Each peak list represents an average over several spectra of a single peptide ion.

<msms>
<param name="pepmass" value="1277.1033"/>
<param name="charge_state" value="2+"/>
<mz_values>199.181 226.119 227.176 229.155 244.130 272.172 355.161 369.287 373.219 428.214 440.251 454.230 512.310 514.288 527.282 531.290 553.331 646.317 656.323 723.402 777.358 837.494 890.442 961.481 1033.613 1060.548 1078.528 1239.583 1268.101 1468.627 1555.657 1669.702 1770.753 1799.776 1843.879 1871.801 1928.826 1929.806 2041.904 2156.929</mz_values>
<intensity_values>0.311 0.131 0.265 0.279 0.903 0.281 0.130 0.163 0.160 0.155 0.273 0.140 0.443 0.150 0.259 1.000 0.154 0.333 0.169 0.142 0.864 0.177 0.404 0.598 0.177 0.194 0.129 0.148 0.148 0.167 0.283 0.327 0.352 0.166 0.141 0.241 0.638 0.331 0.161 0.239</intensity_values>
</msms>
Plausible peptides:
1) IIGIDLGTTNSC[Glutathione]VAIMDGTTPR | firm, 99%
Formula: C104H177N29O39S3 | Calculated monoisotopic mass: 2552.1921 Da | Share of listed intensity explained: 66% | Backbone bonds with an ion: 17 of 21 | From protein: Chaperone protein DnaK (dnaK, P0A6Y8) | Position in protein: 4-25 | Species: Escherichia coli | Residues the ladder does not order: G3-I4, G18-T19, P21-R22
Assignments:
  199.181 a2
  227.176 b2
  272.172 y2
  373.219 y3
  512.310 b5
  531.290 y5
  646.317 y6
  777.358 y7
  890.442 y8
  961.481 y9
  1060.548 y10
  1268.101 parent-H2O²⁺
  1468.627 y11
  1555.657 y12
  1669.702 y13
  1770.753 y14
  1871.801 y15
  1928.826 y16
  1929.806 y16 13C
  2041.904 y17
  2156.929 y18

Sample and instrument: The sample was prepared from Escherichia coli. Fragmentation was done with HCD.